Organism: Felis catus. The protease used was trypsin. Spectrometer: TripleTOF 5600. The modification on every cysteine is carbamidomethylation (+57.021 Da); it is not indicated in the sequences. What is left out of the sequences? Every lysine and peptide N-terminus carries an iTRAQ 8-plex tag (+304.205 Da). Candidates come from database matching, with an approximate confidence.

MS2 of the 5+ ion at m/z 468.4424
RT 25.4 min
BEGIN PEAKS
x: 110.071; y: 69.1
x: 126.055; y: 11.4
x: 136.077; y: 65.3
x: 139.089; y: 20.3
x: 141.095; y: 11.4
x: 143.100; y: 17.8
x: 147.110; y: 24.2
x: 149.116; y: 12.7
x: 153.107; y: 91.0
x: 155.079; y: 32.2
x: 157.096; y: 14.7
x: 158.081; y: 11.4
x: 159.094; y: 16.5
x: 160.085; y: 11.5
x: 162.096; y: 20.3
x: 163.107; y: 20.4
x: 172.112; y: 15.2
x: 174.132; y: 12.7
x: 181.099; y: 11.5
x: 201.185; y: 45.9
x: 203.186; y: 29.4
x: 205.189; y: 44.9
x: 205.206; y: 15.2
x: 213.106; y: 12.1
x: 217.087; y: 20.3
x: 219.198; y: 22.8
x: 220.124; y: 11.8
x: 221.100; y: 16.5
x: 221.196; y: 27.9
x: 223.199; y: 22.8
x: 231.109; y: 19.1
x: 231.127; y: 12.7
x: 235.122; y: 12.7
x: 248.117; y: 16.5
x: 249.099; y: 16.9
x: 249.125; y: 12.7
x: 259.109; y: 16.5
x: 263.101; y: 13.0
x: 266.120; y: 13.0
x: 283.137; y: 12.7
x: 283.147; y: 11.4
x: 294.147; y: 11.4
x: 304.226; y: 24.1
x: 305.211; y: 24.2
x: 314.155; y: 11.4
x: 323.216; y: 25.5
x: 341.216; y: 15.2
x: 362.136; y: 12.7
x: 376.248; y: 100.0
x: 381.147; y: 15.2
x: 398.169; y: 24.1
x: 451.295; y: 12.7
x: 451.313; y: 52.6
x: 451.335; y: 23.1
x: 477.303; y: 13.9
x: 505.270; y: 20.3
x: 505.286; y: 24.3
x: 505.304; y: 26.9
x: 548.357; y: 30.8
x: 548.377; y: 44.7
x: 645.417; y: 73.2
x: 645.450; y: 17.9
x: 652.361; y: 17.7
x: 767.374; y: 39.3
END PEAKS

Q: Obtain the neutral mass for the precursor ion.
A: Mass (neutral) 2337.176 Da, computed as (m/z − 1.00728) × 5.

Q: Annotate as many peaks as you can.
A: 110.071 immonium H | 136.077 immonium Y | 283.137 PGQ internal | 305.211 cleaved tag | 323.216 y3++ | 376.248 b1+ | 451.313 y1+ | 477.303 a2+ | 505.286 b2+ | 548.377 y2+ | 645.417 y3+ | 652.361 b3+ | 767.374 b4+

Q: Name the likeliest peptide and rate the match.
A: AEFDPGQDTYQHPPK (0.99)

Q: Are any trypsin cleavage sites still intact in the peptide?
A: The peptide contains none.